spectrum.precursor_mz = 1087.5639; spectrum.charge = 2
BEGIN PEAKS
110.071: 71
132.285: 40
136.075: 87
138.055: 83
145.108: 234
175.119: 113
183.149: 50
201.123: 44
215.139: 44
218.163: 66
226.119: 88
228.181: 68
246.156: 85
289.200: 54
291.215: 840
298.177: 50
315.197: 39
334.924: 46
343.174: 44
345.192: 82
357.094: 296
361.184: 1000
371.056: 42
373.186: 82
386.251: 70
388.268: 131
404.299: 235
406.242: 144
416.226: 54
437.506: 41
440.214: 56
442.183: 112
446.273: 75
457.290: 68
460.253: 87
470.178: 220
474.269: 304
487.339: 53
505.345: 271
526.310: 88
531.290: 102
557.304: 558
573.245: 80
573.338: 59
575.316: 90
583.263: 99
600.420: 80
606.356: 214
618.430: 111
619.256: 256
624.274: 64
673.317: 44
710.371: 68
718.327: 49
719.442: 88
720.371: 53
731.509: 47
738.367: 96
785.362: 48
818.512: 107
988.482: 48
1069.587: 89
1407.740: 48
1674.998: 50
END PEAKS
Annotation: 361.184 b2 | 291.215 y1 | 557.304 b4-H2O | 474.269 b3 | 619.256 internal PAGFMD | 145.108 whole tag | 606.356 y4 | 406.242 y2 | 818.512 y6 | 575.316 b4 | 719.442 y5 | 226.119 internal PAG | 136.075 imm(Y) | 246.156 b1 | 373.186 internal PAGF | 446.273 a3 | 710.371 y12-NH3(2+) | 218.163 a1 | 720.371 b5-H2O | 343.174 b2-H2O | 201.123 internal IS | 215.139 internal IT
Best match: (+144.10)-TDITYPAGFMDVISIDK(+144.10)
Est. probability: 99%
Modified residues: an iTRAQ 4-plex tag on the N-terminus and an iTRAQ 4-plex tag on K17; Calculated mass: 2173.1220 Da; Precursor error: -4.0 ppm; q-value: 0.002; Protein's organism: Mus musculus; Residues the ladder does not order: Y5-D11, S14-I15

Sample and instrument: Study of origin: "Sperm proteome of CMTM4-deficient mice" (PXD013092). The specimen is from Mus musculus. Experimental condition: material: sperm; itraq mix: Cmtm4 knockout and wild type. The protease here was trypsin. The instrument used was Q Exactive.